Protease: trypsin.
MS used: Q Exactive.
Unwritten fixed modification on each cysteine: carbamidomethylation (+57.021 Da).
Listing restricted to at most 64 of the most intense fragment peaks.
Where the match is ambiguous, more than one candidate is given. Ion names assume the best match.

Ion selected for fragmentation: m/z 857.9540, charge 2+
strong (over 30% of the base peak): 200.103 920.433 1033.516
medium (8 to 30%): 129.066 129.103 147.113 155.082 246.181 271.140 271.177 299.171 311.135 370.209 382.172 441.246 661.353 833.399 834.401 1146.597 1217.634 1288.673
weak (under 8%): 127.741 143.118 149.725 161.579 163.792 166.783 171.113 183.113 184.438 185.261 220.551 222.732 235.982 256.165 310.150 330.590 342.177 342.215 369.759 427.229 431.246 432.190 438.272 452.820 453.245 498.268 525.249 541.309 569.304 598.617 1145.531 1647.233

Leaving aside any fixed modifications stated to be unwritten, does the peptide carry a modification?
No modifications to list.

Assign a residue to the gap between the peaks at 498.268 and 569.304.
The spacing of 71.036 matches alanine (A), whose residue mass is 71.037.

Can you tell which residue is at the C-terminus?
K (lysine).

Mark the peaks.
- 147.113: y1 +K
- 246.181: y2 +V
- 661.353: y6
- 833.399: y8 +GD
- 920.433: y9 +S
- 1033.516: y10 +L
- 1146.597: y11 +I
- 1217.634: y12 +A
- 1288.673: y13 +A
- 129.066: b2 +GA
- 200.103: b3 +A
- 299.171: b4 +V
- 427.229: b5 +Q
- 498.268: b6 +A
- 569.304: b7 +A
- 129.103: y1-H2O
- 271.177: a4
- 541.309: a7
- 143.118: internal-AV-CO
- 171.113: internal-AV
- 256.165: internal-AAI
- 271.140: internal-QAA
- 370.209: internal-AAVQ

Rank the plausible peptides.
GAAVQAAILSGDQSAEVK (confidence 99%)

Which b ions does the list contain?
b2, b3, b4, b5, b6 and b7.